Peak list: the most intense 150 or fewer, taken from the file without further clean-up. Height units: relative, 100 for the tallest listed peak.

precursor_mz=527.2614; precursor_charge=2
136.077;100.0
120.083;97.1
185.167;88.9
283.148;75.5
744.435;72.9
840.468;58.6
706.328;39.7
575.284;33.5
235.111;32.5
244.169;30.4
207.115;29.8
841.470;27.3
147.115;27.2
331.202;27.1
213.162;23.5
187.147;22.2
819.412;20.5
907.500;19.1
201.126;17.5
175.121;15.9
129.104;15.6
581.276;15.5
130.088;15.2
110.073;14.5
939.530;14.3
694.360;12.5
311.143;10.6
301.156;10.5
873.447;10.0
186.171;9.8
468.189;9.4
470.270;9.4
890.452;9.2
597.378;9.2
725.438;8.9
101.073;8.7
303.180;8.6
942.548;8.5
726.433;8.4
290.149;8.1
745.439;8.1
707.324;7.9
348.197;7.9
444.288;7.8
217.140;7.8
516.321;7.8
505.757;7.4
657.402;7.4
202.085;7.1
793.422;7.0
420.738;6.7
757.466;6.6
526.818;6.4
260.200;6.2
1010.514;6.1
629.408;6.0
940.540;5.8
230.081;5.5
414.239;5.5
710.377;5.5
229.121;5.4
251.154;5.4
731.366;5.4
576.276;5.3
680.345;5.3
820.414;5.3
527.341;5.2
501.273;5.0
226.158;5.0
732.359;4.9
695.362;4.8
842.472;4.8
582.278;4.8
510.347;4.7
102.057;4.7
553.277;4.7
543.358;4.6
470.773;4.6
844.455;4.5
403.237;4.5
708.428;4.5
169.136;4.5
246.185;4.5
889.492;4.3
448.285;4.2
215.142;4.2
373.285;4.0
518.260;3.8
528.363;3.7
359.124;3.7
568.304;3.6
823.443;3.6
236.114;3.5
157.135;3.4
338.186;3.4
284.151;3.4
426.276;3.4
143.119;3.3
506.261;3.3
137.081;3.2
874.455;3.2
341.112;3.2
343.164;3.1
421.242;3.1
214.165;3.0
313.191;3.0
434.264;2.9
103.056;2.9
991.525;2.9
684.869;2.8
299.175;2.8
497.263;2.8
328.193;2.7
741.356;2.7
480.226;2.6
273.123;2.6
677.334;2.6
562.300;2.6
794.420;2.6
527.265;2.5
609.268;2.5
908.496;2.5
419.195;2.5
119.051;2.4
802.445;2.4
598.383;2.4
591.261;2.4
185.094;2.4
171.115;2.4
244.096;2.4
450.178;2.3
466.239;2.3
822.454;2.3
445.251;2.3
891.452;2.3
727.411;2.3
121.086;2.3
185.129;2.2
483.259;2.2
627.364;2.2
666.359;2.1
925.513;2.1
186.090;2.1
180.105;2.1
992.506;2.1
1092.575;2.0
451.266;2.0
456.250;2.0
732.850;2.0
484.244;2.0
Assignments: 175.121 y1; 290.149 y2; 419.195 y3; 518.260 y4; 575.284 y5; 706.328 y6; 819.412 y7; 890.452 y8; 235.111 b2; 348.197 b3; 273.123 y2-NH3; 207.115 a2; 527.265 precursor 2+; 102.057 imm(E); 136.077 imm(Y); 137.081 imm(Y) M+1; 236.114 b2 M+1; 820.414 y7 M+1; 891.452 y8 M+1
Candidates, best first:
- YAIMGVEDR	99%
PTMs: none | Elemental formula: C45H72N12O15S | Mass error: +11.5 ppm | Bond coverage: 8 of 8 | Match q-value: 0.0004

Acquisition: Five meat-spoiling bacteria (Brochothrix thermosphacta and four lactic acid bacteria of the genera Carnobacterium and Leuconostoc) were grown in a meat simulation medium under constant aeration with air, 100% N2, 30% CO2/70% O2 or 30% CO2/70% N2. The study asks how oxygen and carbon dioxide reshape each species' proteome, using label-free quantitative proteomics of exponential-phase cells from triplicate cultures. Conditions of this sample: material: bacterial cells; medium: meat simulation medium; time: exponential growth phase. The proteins underwent trypsin digestion. The instrument in this experiment was Q Exactive HF-X; ions were fragmented by HCD.